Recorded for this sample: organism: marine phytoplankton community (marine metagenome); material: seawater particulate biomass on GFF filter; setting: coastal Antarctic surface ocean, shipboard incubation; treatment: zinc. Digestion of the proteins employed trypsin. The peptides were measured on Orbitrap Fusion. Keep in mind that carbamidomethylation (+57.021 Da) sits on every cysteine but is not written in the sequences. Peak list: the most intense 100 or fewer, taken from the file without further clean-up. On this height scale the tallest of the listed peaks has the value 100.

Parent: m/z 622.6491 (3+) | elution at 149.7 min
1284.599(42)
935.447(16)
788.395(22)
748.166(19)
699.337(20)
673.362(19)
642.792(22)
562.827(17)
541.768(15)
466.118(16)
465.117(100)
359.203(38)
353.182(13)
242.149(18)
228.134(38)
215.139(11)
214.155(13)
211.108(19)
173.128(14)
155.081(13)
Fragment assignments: 359.203 y3+, 673.362 y6+, 788.395 y7+, 935.447 y8+, 541.768 y9++, 1284.599 y11+, 642.792 y11++, 699.337 y12++, 228.134 b2+, 211.108 b2-NH3+, 214.155 internal QL-CO, 242.149 internal QL
Plausible peptides:
#1 VQQLLSDFFN(+0.98)GKEPSR, near certain, 99%
Formula: C83H128N22O27
Precursor mass error: -3.5 ppm
Matched intensity: 58%
Bond coverage: 8 of 15
Observed mass: 1864.925 Da
Order taken from the database: V1-Q2, Q3-L4, S6-D7, G11-E13, P14-R16